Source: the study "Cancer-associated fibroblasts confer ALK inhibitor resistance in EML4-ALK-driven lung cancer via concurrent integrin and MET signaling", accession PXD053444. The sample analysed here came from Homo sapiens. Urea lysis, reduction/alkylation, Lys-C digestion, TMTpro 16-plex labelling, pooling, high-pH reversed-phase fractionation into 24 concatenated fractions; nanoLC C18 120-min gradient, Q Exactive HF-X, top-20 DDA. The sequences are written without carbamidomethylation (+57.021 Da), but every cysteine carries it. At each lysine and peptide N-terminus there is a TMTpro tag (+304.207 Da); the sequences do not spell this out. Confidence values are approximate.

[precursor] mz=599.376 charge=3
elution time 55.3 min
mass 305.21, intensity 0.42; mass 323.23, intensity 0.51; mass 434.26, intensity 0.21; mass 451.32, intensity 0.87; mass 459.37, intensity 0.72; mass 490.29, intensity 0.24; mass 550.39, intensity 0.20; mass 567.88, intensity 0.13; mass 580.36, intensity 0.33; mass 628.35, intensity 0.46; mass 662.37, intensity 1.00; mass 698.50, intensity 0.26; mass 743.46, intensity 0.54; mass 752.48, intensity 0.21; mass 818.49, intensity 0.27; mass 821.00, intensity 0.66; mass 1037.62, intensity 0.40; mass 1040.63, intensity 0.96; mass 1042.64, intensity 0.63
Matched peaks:
- 451.32: y1
- 550.39: y2
- 752.48: y4
- 567.88: y7 2+
- 434.26: b1
- 662.37: b3
Possible identities:
* EIDLLRTTVK 0.99
Modified residues: only the fixed ones
Formula: C68[13C]14H144N16[15N]4O23
Order taken from the database: I2-D3, L4-R6